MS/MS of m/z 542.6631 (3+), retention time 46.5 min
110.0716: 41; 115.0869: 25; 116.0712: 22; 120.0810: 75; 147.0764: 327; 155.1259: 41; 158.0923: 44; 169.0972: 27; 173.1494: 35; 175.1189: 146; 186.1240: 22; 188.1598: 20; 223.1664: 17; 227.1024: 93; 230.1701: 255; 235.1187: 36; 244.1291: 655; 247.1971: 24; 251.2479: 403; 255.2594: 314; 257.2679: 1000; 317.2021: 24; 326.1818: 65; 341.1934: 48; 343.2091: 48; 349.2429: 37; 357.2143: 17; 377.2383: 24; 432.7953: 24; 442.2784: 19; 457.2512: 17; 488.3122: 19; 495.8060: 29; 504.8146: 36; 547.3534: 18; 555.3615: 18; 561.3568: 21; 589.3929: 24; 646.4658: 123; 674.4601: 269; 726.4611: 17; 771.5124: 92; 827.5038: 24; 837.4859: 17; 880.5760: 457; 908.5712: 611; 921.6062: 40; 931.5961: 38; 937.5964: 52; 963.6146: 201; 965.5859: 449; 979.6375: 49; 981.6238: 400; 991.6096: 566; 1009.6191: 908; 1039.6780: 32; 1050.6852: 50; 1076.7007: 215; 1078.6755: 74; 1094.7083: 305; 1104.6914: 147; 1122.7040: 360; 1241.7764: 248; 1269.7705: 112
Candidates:
1. [+229.1629]-SK[+229.1629]PHTIFLPQ (about even, 50%)
2. [+229.1629]-SK[+229.1629]PHTLFLPQ (about even, 50%)
Peak labels, taking the likeliest candidate: y1 at 147.0764; y2 at 244.1291; y3 at 357.2143; b1 at 317.2021; b2 at 674.4601; b3 at 771.5124; b4 at 908.5712; b5 at 1009.6191; b6 at 1122.7040; b7 at 1269.7705; y2-17 at 227.1024; b5-18 at 991.6096; b6-18 at 1104.6914; a2 at 646.4658; a4 at 880.5760; a5 at 981.6238; a6 at 1094.7083; a7 at 1241.7764; internal-PH at 235.1187; imm(H) at 110.0716; imm(F) at 120.0810; tag ion at 230.1701

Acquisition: Source species: Lathyrus oleraceus subsp. oleraceus. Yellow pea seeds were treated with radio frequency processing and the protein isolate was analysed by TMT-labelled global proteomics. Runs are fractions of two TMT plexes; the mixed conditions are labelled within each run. Conditions of this sample: material: seed protein isolate. The peptides result from digestion with trypsin. Acquisition instrument: Q Exactive.